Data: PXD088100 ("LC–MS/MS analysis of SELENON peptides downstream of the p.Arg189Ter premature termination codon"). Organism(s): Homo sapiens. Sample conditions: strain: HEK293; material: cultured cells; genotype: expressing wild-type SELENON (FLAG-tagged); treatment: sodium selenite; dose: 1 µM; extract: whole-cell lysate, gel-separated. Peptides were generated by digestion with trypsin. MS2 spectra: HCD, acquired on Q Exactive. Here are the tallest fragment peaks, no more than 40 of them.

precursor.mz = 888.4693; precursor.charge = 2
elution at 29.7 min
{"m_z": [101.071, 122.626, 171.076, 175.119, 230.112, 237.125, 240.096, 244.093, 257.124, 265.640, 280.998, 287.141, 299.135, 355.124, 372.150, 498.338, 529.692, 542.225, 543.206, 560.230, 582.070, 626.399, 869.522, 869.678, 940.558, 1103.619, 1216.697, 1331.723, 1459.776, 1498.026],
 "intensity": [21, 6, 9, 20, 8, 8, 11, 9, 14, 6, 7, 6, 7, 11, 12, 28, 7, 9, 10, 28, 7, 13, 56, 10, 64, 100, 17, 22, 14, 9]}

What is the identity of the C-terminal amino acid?
R (arginine).

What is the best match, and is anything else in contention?
STQQDIYAGSVQPILR
P(correct): 0.99

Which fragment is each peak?
* 175.12 = y1
* 498.34 = y4
* 626.40 = y5
* 869.52 = y8
* 940.56 = y9
* 1103.62 = y10
* 1216.70 = y11
* 1331.72 = y12
* 1459.78 = y13
* 560.23 = b5
* 171.08 = b2-H2O
* 299.14 = b3-H2O
* 542.23 = b5-H2O
* 543.21 = b5-NH3
* 230.11 = int TQ
* 244.09 = int QD
* 257.12 = int QQ
* 372.15 = int QQD
* 101.07 = immonium Q

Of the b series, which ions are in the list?
b5.

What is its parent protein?
Kinesin-like protein KIF22 (KIF22, Q14807), residues 98 to 113.